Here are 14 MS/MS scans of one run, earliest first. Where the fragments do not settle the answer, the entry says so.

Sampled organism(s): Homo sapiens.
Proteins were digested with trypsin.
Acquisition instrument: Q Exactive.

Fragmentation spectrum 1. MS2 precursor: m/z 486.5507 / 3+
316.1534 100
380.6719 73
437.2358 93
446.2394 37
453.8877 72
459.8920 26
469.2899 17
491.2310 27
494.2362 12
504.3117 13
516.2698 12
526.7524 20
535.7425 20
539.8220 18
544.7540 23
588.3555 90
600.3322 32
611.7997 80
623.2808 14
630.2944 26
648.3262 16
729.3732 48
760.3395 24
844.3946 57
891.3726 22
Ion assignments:
516.2698 b(5)
316.1534 b(6)++ +D
760.3395 b(7) +E
380.6719 b(7)++
891.3726 b(8) +M
469.2899 y(4)-H3PO4
600.3322 y(5)-H3PO4
729.3732 y(6)-H3PO4
844.3946 y(7)-H3PO4
491.2310 y(8)-H3PO4++
526.7524 y(9)-H3PO4++
623.2808 y(10)-H2O++
611.7997 y(11)-H3PO4++
544.7540 b(10)-H3PO4++
453.8877 precursor-H3PO4+++
Assignment: HGLAHDEMKS[+79.9663]PR
Confidence in the match: 99%
Precursor mass error: +1.4 ppm | Taxon: Homo sapiens

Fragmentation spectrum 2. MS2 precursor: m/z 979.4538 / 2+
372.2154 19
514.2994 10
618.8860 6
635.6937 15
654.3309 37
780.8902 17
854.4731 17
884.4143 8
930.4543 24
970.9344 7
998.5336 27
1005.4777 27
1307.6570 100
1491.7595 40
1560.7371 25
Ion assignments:
514.2994 y(4)
854.4731 y(8)
998.5336 y(10) +GS
1307.6570 y(13) +PPD
654.3309 y(13)++
1491.7595 y(15) +PS
1560.7371 y(16)-H3PO4
780.8902 y(16)-H3PO4++
930.4543 precursor-H3PO4++
970.9344 precursor-NH3++
Assignment: GNKS[+79.9663]PSPPDGSPAATPEIR
Confidence in the match: 85%
Alternatives: GNKSPS[+79.9663]PPDGSPAATPEIR (prob. 5%)
Precursor mass error: -0.6 ppm | Taxon: Homo sapiens

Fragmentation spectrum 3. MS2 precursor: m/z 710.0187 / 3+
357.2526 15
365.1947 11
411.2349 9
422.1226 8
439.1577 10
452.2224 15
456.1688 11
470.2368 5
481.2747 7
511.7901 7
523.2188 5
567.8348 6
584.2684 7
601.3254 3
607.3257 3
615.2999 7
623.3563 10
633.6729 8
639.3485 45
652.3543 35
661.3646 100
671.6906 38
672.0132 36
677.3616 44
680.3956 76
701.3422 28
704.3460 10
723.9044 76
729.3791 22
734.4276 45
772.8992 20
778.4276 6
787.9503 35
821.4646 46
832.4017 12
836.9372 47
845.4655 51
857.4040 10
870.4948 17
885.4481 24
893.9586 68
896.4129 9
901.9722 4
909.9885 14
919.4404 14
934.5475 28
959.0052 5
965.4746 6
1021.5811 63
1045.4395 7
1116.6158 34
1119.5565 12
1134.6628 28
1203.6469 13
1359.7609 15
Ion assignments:
832.4017 y(7)
919.4404 y(8) +S
1119.5565 y(10) +SL
729.3791 y(13)++ +PQL
772.8992 y(14)++ +S
836.9372 y(15)++ +K
456.1688 b(4)
584.2684 b(5) +K
896.4129 b(8) +SPQ
481.2747 y(5)-H3PO4
734.4276 y(7)-H3PO4
821.4646 y(8)-H3PO4
411.2349 y(8)-H3PO4++
934.5475 y(9)-H3PO4
1021.5811 y(10)-H3PO4
1134.6628 y(11)-H3PO4
567.8348 y(11)-H3PO4++
1359.7609 y(13)-H3PO4
680.3956 y(13)-H3PO4++
723.9044 y(14)-H3PO4++
787.9503 y(15)-H3PO4++
845.4655 y(16)-H3PO4++
885.4481 y(16)-H2O++
909.9885 y(17)-H3PO4++
893.9586 b(17)-H3PO4++
677.3616 precursor-H3PO4+++
704.3460 precursor-NH3+++
Assignment: NPEDKSPQLSLSPRPAS[+79.9663]PK
Confidence in the match: 99%
Precursor mass error: -0.9 ppm | Taxon: Homo sapiens

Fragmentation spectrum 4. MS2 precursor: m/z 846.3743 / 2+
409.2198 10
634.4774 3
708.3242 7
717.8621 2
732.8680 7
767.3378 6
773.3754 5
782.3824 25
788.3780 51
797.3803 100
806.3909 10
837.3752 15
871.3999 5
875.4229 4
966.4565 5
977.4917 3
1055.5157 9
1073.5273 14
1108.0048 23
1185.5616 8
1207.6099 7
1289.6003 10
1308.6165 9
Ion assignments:
409.2198 y(3) +SFR
708.3242 y(6) +PSD
871.3999 y(7) +Y
1055.5157 y(9) +AI
966.4565 y(8)-H2O
1308.6165 y(12)-H3PO4
732.8680 y(13)-H3PO4++
1185.5616 b(11)-H3PO4
797.3803 precursor-H3PO4++
837.3752 precursor-H2O++
Assignment: ERPSS[+79.9663]AIYPSDSFR
Confidence in the match: 55%
Alternatives: ERPS[+79.9663]SAIYPSDSFR (prob. 35%)
Taxon: Homo sapiens

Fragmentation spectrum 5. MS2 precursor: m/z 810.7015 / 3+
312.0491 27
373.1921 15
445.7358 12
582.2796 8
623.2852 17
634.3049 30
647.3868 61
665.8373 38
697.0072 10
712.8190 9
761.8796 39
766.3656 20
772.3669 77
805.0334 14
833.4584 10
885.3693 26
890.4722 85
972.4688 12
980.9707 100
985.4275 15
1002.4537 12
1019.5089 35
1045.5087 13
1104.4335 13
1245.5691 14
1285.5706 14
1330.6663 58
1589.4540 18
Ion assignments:
647.3868 y(5)
833.4584 y(7) +GE
890.4722 y(8) +G
445.7358 y(8)++
1019.5089 y(9) +E
1002.4537 b(9)
1330.6663 y(12)-H3PO4
665.8373 y(12)-H3PO4++
980.9707 y(18)-H3PO4++
582.2796 b(5)-H2O
885.3693 b(8)-H2O
985.4275 b(9)-NH3
805.0334 precursor-NH3+++
Assignment: QDKPMDTSVLS[+79.9663]EEGGEPFQKK
Confidence in the match: 90%
Precursor mass error: +0.2 ppm | Taxon: Homo sapiens

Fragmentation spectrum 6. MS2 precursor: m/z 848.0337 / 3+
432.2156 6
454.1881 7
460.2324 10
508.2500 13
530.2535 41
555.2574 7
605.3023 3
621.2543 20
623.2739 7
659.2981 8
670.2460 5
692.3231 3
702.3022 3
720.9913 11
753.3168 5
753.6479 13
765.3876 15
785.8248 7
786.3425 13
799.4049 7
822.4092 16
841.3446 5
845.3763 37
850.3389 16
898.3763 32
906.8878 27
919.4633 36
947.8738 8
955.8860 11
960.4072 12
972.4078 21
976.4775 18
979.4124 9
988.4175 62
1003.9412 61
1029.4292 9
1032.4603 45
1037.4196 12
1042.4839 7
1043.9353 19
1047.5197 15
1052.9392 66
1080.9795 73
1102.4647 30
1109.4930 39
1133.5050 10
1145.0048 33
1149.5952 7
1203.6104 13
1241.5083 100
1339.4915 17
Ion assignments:
530.2535 y(4)
659.2981 y(5) +E
845.3763 y(6) +W
960.4072 y(7) +D
1339.4915 y(10) +PDS[+79.9663]
670.2460 y(10)++
1203.6104 b(13)
1029.4292 y(8)-H3PO4
1241.5083 y(10)-H3PO4
621.2543 y(10)-H3PO4++
898.3763 y(15)-H3PO4++
1043.9353 y(17)-NH3++
Assignment: GVAGPGPIGREPDPDS[+79.9663]DWEPEER
Confidence in the match: 90%
Precursor mass error: -0.7 ppm | Taxon: Homo sapiens

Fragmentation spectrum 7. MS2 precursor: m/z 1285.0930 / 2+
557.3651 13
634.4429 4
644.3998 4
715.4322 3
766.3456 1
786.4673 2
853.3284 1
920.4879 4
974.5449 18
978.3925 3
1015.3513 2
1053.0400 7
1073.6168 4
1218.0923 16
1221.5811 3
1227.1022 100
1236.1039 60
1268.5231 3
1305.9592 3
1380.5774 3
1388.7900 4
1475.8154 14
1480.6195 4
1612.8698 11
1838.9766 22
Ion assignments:
557.3651 y(5)
644.3998 y(6) +S
715.4322 y(7) +A
786.4673 y(8) +A
974.5449 y(10) +ST
1073.6168 y(11) +V
1388.7900 y(14) +AML
1475.8154 y(15) +S
1612.8698 y(16) +H
1838.9766 y(18) +PE
1236.1039 precursor-H3PO4++
Assignment: S[+79.9663]SSSSSQPEHSAMLVSTAASPSLIK
Confidence in the match: 30%
Alternatives: SSSSSS[+79.9663]QPEHSAMLVSTAASPSLIK (prob. 10%); SS[+79.9663]SSSSQPEHSAMLVSTAASPSLIK (prob. 10%); SSS[+79.9663]SSSQPEHSAMLVSTAASPSLIK (prob. 10%)

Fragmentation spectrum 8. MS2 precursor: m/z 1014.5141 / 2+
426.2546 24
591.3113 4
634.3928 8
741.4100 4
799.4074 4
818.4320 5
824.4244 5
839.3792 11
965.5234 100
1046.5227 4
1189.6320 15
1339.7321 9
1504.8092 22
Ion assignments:
591.3113 y(5)
1189.6320 y(11)
1504.8092 y(14) +PAF
839.3792 b(7)
741.4100 b(7)-H3PO4
1339.7321 b(13)-H3PO4
965.5234 precursor-H3PO4++
Assignment: S[+79.9663]RSLPAFPTSSLLTQSQK
Confidence in the match: 35%
Alternatives: SRS[+79.9663]LPAFPTSSLLTQSQK (prob. 25%)

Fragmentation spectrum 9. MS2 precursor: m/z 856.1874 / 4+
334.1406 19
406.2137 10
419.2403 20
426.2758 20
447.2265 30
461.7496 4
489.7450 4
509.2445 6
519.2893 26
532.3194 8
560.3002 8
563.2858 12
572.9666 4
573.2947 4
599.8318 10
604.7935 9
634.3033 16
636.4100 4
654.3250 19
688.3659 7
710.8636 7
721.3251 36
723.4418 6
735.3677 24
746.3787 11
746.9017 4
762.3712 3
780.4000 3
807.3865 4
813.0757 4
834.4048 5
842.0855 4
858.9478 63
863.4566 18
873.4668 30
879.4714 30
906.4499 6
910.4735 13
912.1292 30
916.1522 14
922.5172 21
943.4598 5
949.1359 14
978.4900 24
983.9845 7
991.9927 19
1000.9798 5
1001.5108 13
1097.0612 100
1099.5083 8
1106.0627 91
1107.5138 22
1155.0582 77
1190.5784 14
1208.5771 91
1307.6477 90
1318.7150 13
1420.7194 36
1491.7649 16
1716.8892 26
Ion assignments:
519.2893 y(5)
634.3033 y(6) +D
735.3677 y(7) +T
863.4566 y(8) +K
978.4900 y(9) +D
489.7450 y(9)++
1107.5138 y(10) +E
1208.5771 y(11) +T
604.7935 y(11)++
1307.6477 y(12) +V
654.3250 y(12)++
1420.7194 y(13) +I
710.8636 y(13)++
1491.7649 y(14) +A
746.3787 y(14)++
1716.8892 y(16) +PQ
858.9478 y(16)++
572.9666 y(16)+++
1155.0582 y(21)++
813.0757 y(22)+++ +K
842.0855 y(23)+++ +S
912.1292 y(25)+++ +PL
447.2265 b(4)
560.3002 b(5) +L
688.3659 b(6) +Q
1001.5108 b(18)++
1190.5784 y(11)-H2O
1000.9798 y(19)-H3PO4++
1106.0627 y(21)-H3PO4++
1318.7150 y(25)-H3PO4++
780.4000 b(14)-H2O++
334.1406 int(DAF)
636.4100 int(PLSKPL)
Assignment: LDAFLQPLSKPLS[+79.9663]SQPQAIVTEDKTDISSGR
Confidence in the match: 60%
Alternatives: LDAFLQPLSKPLSS[+79.9663]QPQAIVTEDKTDISSGR (prob. 40%)
Taxon: Homo sapiens

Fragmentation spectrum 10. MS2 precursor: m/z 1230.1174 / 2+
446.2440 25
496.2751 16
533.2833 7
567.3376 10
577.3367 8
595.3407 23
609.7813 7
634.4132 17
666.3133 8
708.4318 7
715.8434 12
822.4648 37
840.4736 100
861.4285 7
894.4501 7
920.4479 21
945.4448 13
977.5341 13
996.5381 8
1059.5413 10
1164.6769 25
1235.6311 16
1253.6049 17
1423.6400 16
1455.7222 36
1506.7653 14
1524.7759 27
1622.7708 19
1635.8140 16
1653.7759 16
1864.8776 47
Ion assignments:
920.4479 y(8)
1622.7708 y(15)
1864.8776 y(17) +LE
496.2751 b(5)
595.3407 b(6) +V
708.4318 b(7) +L
822.4648 y(8)-H3PO4
996.5381 y(10)-H3PO4
1524.7759 y(15)-H3PO4
577.3367 b(6)-H2O
977.5341 b(10)-H2O
Assignment: TPSPLVLEGTIEQSSPPLS[+79.9663]PTTK
Confidence in the match: 45%
Alternatives: TPSPLVLEGTIEQSS[+79.9663]PPLSPTTK (prob. 20%); TPSPLVLEGTIEQSSPPLSPTT[+79.9663]K (prob. 10%); TPSPLVLEGTIEQSSPPLSPT[+79.9663]TK (prob. 10%)
Taxon: Homo sapiens

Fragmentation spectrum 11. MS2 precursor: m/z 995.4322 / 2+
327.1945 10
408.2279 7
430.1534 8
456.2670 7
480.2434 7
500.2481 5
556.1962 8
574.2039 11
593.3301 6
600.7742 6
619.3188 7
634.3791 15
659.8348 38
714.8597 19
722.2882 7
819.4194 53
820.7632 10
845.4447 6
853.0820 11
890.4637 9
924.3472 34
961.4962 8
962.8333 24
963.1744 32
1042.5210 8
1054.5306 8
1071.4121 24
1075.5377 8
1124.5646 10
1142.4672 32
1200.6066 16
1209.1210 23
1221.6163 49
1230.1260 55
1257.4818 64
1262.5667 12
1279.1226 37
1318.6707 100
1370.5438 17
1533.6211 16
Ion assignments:
480.2434 y(4)
593.3301 y(5) +L
819.4194 y(7) +PE
890.4637 y(8) +A
961.4962 y(9) +A
1124.5646 y(10) +Y
1221.6163 y(11) +P
1318.6707 y(12) +P
659.8348 y(12)++
430.1534 b(3)-H3PO4
574.2039 b(5)-H3PO4
500.2481 int(PPYAA)
Assignment: T[+79.9663]WC[+57.0215]GSPPYAAPELFEGK
Confidence in the match: 65%
Alternatives: TWC[+57.0215]GS[+79.9663]PPYAAPELFEGK (prob. 25%)
Taxon: Homo sapiens

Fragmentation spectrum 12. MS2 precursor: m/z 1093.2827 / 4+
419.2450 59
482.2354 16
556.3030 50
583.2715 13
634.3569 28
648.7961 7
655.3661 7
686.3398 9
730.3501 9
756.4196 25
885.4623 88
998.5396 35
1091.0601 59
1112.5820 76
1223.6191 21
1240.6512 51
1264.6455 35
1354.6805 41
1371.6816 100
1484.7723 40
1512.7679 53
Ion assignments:
419.2450 y(3) +PFR
556.3030 y(4) +H
655.3661 y(5) +V
756.4196 y(6) +T
885.4623 y(7) +E
998.5396 y(8) +I
1112.5820 y(9) +N
1240.6512 y(10) +Q
1371.6816 y(11) +M
686.3398 y(11)++
1484.7723 y(12) +L
1223.6191 y(10)-NH3
1354.6805 y(11)-NH3
482.2354 b(5)-H3PO4
583.2715 int(PLQED)
Assignment: VAQNS[+79.9663]PSVENIQTSQAEQAKPLQEDILMQNIETVHPFR
Confidence in the match: 70%
Alternatives: VAQNSPSVENIQTS[+79.9663]QAEQAKPLQEDILMQNIETVHPFR (prob. 10%); VAQNSPS[+79.9663]VENIQTSQAEQAKPLQEDILMQNIETVHPFR (prob. 5%)
Taxon: Homo sapiens

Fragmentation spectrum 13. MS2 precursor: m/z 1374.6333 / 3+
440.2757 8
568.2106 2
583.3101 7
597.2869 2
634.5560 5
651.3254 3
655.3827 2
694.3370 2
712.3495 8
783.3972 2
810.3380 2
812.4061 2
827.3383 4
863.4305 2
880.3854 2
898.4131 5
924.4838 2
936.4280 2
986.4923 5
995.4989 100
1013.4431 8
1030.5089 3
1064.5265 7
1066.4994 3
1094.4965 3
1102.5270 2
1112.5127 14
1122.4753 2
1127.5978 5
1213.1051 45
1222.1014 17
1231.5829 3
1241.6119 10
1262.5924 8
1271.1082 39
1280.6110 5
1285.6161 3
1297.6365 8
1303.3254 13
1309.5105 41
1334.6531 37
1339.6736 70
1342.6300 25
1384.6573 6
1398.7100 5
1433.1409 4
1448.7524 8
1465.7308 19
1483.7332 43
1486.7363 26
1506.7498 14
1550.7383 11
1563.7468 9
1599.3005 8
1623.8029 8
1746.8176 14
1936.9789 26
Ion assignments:
655.3827 y(6)
1127.5978 y(10)
1339.6736 y(12) +PD
1486.7363 y(13) +F
1623.8029 y(14) +H
812.4061 y(14)++
995.4989 y(18)++
1271.1082 y(23)++
1563.7468 y(29)++
568.2106 b(5)
810.3380 b(7) +LE
986.4923 y(18)-H2O++
1222.1014 y(23)-H3PO4++
1262.5924 y(23)-NH3++
583.3101 b(6)-H3PO4
712.3495 b(7)-H3PO4
783.3972 b(8)-H3PO4
898.4131 b(9)-H3PO4
1013.4431 b(10)-H3PO4
1112.5127 b(11)-H3PO4
1297.6365 b(13)-H3PO4
1384.6573 b(14)-H3PO4
1483.7332 b(15)-H3PO4
1066.4994 b(21)-H3PO4++
651.3254 int(PPATHF)
Assignment: S[+79.9663]VVSDLEADDVKGSVPLSSS[+79.9663]PPATHFPDETEITNPVPK
Confidence in the match: 35%
Alternatives: SVVS[+79.9663]DLEADDVKGSVPLSSS[+79.9663]PPATHFPDETEITNPVPK (prob. 25%); S[+79.9663]VVSDLEADDVKGSVPLS[+79.9663]SSPPATHFPDETEITNPVPK (prob. 10%); S[+79.9663]VVSDLEADDVKGSVPLSS[+79.9663]SPPATHFPDETEITNPVPK (prob. 10%)

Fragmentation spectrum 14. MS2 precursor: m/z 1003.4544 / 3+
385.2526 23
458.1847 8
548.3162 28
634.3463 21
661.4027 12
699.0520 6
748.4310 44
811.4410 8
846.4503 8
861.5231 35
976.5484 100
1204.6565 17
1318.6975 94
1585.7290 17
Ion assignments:
385.2526 y(3) +IPR
548.3162 y(4) +Y
661.4027 y(5) +L
748.4310 y(6) +S
861.5231 y(7) +L
976.5484 y(8) +D
1204.6565 y(10) +DI
1318.6975 y(11) +N
458.1847 int(NDID)
Assignment: YTQGTGGDEVDDSVS[+79.9663]VNDIDLSLYIPR
Confidence in the match: 35%
Alternatives: YTQGTGGDEVDDS[+79.9663]VSVNDIDLSLYIPR (prob. 30%); YT[+79.9663]QGTGGDEVDDSVSVNDIDLSLYIPR (prob. 10%); YTQGT[+79.9663]GGDEVDDSVSVNDIDLSLYIPR (prob. 10%)
Taxon: Homo sapiens